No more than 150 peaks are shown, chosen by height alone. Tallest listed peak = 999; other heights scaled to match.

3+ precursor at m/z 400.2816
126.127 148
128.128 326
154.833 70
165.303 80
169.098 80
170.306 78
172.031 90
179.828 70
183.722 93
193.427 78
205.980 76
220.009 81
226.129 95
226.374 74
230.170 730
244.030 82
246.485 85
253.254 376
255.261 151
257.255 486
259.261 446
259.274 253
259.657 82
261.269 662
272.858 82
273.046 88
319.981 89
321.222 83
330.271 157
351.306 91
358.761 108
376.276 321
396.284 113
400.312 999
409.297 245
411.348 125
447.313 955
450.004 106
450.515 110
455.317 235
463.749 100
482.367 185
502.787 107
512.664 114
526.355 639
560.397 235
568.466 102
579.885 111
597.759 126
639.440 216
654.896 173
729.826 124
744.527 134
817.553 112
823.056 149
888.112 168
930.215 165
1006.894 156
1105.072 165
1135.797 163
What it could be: {"K[+229.1629]PALIAK[+229.1629]": "80%"}
Neutral mass: 1197.823 Da
Marked peaks:
reporter: 126.127
reporter: 128.128
whole tag: 230.170
a1: 330.271
y1: 376.276
y2: 447.313
b2: 455.317
b3: 526.355
y3: 560.397
b4: 639.440

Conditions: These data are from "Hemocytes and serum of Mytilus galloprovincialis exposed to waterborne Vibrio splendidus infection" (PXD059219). The sample analysed here came from Mytilus galloprovincialis. Sample details: run type: fraction series; material: hemocytes; tmt mix: 5 control and 5 Vibrio splendidus infected pools; fraction: high pH fraction 7. Digestion of the proteins employed trypsin. Analysis was carried out on LTQ Orbitrap Elite.